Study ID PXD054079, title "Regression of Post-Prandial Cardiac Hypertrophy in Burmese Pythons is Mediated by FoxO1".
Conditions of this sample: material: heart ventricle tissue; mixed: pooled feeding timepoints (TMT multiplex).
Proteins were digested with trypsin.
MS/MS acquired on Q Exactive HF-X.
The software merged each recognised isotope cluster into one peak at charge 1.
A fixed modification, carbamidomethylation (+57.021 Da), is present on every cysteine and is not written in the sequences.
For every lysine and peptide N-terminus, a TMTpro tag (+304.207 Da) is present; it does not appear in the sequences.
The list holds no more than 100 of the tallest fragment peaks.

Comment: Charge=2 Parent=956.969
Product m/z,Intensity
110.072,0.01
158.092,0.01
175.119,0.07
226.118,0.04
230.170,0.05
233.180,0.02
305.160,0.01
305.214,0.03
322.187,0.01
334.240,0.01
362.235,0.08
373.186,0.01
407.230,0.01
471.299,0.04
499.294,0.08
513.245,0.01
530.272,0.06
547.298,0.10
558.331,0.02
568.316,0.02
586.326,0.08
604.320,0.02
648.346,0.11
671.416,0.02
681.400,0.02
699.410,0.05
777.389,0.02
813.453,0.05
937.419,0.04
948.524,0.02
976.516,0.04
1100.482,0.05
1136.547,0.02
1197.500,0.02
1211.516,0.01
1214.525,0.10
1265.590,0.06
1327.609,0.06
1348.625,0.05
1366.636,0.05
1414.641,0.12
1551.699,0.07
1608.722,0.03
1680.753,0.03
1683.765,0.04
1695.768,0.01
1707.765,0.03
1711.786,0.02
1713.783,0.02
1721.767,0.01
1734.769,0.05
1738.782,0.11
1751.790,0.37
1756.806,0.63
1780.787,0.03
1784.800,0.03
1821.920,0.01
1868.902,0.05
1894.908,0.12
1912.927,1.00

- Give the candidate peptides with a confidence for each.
  GHSINYCETPQFR
Reliability: 99%
Not ruled out: none close

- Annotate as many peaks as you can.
  110.07 -> Imm-H, 158.09 -> y1-NH3, 175.12 -> y1, 305.16 -> y2-NH3, 305.21 -> whole tag, 322.19 -> y2, 334.24 -> a1, 362.24 -> b1, 373.19 -> internal PQF, 471.30 -> a2, 499.29 -> b2, 530.27 -> y4-NH3, 547.30 -> y4, 558.33 -> a3, 568.32 -> b3-H2O, 586.33 -> b3, 648.35 -> y5, 671.42 -> a4, 681.40 -> b4-H2O, 699.41 -> b4, 777.39 -> y6, 813.45 -> b5, 937.42 -> y7, 948.52 -> a6, 976.52 -> b6, 1100.48 -> y8, 1136.55 -> b7, 1197.50 -> y9-NH3, 1214.53 -> y9, 1265.59 -> b8, 1327.61 -> y10, 1348.63 -> b9-H2O, 1366.64 -> b9, 1414.64 -> y11, 1551.70 -> y12, 1912.93 -> prec

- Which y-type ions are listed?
  y1, y2, y4, y5, y6, y7, y8, y9, y10, y11 and y12.